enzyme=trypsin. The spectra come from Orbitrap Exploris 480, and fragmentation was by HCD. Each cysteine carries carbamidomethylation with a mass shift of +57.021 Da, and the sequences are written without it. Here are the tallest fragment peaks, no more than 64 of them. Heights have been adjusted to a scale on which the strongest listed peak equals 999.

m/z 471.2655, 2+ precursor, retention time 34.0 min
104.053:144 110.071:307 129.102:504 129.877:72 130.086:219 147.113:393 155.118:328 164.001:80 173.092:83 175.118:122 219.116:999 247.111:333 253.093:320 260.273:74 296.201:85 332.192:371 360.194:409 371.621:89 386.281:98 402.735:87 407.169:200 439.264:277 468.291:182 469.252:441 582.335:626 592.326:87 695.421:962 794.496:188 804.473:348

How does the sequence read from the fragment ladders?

In neutral form, the 2+ precursor at m/z 471.2655 has a mass of 940.516 Da.

y fragments, read from the C-terminus, starting with one water and one proton (19.018):
y1 147.113: +128.095 = K
y3 332.192: +185.079 = possibly A + N, or G + Q
y4 469.252: +137.060 = H
y5 582.335: +113.083 = L/I
y6 695.421: +113.086 = L/I
y7 794.496: +99.075 = V
The last y ion falls 147.03 short of MH+, which corresponds to M(+15.99)

b ladder, starting at 1.007 for a proton, read from the N-terminus:
b2 247.111: +246.104 = possibly M(+15.99) + V
b3 360.194: +113.083 = L/I

Putting the steps together: M(ox)VLLH[185.079 Da]K. This is not a full sequence. Each L may be isoleucine.

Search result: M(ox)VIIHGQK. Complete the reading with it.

GQ accounts for the 185.079 gap (calc. 185.080).
The peptide's calculated mass is 940.516 Da.

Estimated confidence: 99%
Peak annotations: 147.113 y1 | 332.192 y3 | 469.252 y4 | 582.335 y5 | 695.421 y6 | 794.496 y7 | 247.111 b2 | 360.194 b3 | 129.102 y1-H2O | 130.086 y1-NH3 | 592.326 b5-H2O | 219.116 a2 | 439.264 p-CH4SO++ | 104.053 imm(M) | 110.071 imm(H)